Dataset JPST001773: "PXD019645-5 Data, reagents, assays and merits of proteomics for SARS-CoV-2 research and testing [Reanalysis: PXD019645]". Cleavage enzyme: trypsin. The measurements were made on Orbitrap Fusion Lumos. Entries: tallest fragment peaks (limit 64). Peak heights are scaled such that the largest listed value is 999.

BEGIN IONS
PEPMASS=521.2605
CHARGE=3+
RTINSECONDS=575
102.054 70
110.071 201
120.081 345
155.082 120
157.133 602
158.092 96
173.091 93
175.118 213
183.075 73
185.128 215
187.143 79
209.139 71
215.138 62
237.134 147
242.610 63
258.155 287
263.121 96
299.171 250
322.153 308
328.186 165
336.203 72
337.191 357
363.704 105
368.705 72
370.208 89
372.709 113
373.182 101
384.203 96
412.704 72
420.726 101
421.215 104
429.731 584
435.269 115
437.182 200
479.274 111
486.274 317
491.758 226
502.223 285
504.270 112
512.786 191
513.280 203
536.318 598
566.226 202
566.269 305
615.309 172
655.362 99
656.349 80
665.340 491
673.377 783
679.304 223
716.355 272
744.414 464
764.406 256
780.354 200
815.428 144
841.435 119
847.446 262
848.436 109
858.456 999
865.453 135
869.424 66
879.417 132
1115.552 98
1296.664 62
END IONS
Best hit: EAFVHVVTLEDM[Oxidation]R (99%)
PTMs: oxidation on M12 | Elemental formula: C68H108N18O22S | Mass error: -0.6 ppm | Bonds covered: 8 of 12 | Precursor neutral mass: 1560.760 Da
Marked peaks: 102.05 -> a1; 110.07 -> immonium H; 120.08 -> immonium F; 158.09 -> y1-NH3; 173.09 -> a2; 175.12 -> y1; 183.08 -> b2-H2O; 258.16 -> y2-CH4SO; 322.15 -> y2; 336.20 -> internal VHV; 373.18 -> y3-CH4SO; 384.20 -> internal FVH; 435.27 -> internal VHVV; 437.18 -> y3; 502.22 -> y4-CH4SO; 566.23 -> y4; 566.27 -> b5-H2O; 615.31 -> y5-CH4SO; 665.34 -> b6-H2O; 679.30 -> y5; 716.36 -> y6-CH4SO; 764.41 -> b7-H2O; 780.35 -> y6; 815.43 -> y7-CH4SO; 865.45 -> b8-H2O; 879.42 -> y7; 1115.55 -> y9